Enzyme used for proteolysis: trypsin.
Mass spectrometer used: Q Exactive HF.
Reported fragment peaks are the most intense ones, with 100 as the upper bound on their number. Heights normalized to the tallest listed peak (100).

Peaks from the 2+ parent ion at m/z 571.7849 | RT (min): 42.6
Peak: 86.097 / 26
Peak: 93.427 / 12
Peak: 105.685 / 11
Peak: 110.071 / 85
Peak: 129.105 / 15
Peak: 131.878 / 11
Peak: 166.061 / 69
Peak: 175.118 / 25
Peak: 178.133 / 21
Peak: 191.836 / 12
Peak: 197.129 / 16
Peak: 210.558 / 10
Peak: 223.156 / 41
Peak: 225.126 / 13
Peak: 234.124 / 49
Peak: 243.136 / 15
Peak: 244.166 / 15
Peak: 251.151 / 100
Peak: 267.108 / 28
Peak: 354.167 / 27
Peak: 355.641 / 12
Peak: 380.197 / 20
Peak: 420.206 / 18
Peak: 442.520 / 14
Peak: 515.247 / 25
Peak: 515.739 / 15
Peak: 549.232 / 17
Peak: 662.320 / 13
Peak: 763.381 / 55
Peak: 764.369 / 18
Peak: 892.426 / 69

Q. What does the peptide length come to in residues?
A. Its length is 9 residues.

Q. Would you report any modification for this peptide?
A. None to report.

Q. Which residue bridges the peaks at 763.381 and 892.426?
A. Taking the difference yields 129.045, in agreement with glutamate (E), residue mass 129.043.

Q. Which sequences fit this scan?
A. LHETLENMR, firm

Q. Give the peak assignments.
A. 86.097 is immonium L/I; 110.071 is immonium H; 175.118 is y_1; 223.156 is a_2; 225.126 is internal LE-H2O; 243.136 is internal LE; 251.151 is b_2; 380.197 is b_3; 420.206 is y_3; 515.247 is y_8++; 662.320 is y_5; 763.381 is y_6; 892.426 is y_7

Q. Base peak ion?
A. Ion b_2 is the peak at m/z 251.151: the first 2 residues (LH), charge 1+.

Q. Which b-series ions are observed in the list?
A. b2 and b3.

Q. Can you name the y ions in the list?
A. y1, y3, y5, y6, y7 and y8.

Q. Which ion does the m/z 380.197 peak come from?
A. m/z: 380.197 | Ion: b_3 | Description: the first 3 residues (LHE), charge 1+